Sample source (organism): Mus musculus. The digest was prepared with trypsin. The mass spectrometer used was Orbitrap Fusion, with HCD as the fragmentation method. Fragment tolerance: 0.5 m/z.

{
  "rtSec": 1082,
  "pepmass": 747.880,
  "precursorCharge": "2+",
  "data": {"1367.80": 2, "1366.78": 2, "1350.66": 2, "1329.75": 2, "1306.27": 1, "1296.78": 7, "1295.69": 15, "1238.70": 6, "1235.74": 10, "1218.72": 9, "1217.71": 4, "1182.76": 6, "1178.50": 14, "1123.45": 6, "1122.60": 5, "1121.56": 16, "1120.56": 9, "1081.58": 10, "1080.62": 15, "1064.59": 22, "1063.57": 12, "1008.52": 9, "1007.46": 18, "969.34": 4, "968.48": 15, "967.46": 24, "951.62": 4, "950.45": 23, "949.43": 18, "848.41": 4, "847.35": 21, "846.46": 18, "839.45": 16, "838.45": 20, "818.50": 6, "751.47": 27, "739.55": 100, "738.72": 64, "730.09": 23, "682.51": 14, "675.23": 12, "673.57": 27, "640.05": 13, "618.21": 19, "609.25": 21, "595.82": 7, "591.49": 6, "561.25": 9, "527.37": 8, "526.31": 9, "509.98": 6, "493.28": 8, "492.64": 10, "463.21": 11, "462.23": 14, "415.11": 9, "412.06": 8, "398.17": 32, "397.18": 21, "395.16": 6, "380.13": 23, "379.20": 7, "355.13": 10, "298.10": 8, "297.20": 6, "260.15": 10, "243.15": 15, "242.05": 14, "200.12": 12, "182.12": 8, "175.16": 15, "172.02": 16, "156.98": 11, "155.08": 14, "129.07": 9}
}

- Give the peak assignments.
  260.15 (y_2), 526.31 (y_4), 751.47 (y_6), 838.45 (y_7), 967.46 (y_8), 1080.62 (y_9), 591.49 (y_10^2), 1238.70 (y_11), 1295.69 (y_12), 1366.78 (y_13), 200.12 (b_2), 415.11 (b_5), 1235.74 (b_12), 682.51 (b_13^2), 243.15 (y_2-NH3), 379.20 (y_3-H2O), 380.13 (y_3-NH3), 950.45 (y_8-NH3), 1063.57 (y_9-NH3), 182.12 (b_2-H2O), 297.20 (b_4-NH3), 398.17 (b_5-NH3), 1217.71 (b_12-H2O), 397.18 (b_5-H2O or y_3), 738.72 (prec-H2O^2), 968.48 (y_8 iso1), 1296.78 (y_12 iso1), 1367.80 (y_13 iso1)

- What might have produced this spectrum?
  QAGGTIESPKEHQL
P(correct): 99%

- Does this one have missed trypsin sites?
  1 left uncut: after K10.

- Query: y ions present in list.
  y2, y4, y6, y7, y8, y9, y10, y11, y12 and y13.

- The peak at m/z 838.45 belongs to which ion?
  The ion at m/z 838.45 is y_7, corresponding to the last 7 residues (SPKEHQL), charge 1+.